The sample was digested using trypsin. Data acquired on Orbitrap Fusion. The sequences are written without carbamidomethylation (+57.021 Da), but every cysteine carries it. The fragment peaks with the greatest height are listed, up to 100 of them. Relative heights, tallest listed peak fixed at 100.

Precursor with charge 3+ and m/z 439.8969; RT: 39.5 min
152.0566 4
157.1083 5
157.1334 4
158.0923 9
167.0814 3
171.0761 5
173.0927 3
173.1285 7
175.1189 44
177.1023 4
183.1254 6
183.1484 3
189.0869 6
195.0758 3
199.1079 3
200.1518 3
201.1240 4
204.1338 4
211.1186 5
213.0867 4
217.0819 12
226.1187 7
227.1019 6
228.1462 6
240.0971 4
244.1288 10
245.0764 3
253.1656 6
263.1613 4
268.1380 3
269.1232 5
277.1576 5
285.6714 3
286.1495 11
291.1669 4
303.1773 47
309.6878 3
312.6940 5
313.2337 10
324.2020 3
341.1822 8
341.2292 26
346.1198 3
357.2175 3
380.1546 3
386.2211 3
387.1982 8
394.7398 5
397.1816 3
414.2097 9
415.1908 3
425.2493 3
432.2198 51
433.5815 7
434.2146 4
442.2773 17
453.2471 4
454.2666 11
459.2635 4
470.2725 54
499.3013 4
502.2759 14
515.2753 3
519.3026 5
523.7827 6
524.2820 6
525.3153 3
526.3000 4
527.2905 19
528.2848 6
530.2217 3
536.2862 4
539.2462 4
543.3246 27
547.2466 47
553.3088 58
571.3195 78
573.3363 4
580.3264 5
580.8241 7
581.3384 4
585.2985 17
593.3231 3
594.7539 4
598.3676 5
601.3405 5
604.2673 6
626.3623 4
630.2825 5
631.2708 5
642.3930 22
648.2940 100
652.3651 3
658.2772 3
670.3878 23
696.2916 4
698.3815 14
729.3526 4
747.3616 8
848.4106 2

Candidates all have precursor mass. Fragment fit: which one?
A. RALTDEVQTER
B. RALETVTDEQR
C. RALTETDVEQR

B. For the b and y ions, the match counts are 4 for A, 13 for B and 8 for C.

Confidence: near certain, 99%
Assignments: 648.29 -> y(5), 571.32 -> b(5), 553.31 -> b(5)-H2O, 470.27 -> b(4), 432.22 -> y(3), 303.18 -> y(2), 547.25 -> y(4), 175.12 -> y(1), 543.32 -> a(5), 341.23 -> b(3), 670.39 -> b(6), 642.39 -> a(6), 442.28 -> a(4), 217.08 -> int(TD), 286.15 -> y(2)-NH3, 313.23 -> a(3), 158.09 -> y(1)-NH3, 414.21 -> y(3)-H2O, 747.36 -> y(6), 173.13 -> int(TV-CO), 189.09 -> int(TD-CO), 228.15 -> b(2), 630.28 -> y(5)-H2O, 211.12 -> b(2)-NH3, 277.16 -> b(5)-H2O^2, 631.27 -> y(5)-NH3, 157.11 -> y(1)-H2O, 201.12 -> int(TV), 453.25 -> b(4)-NH3, 729.35 -> y(6)-H2O, 415.19 -> y(3)-NH3, 530.22 -> y(4)-NH3, 386.22 -> b(7)^2, 245.08 -> int(DE), 324.20 -> b(3)-NH3, 200.15 -> a(2), 848.41 -> y(7)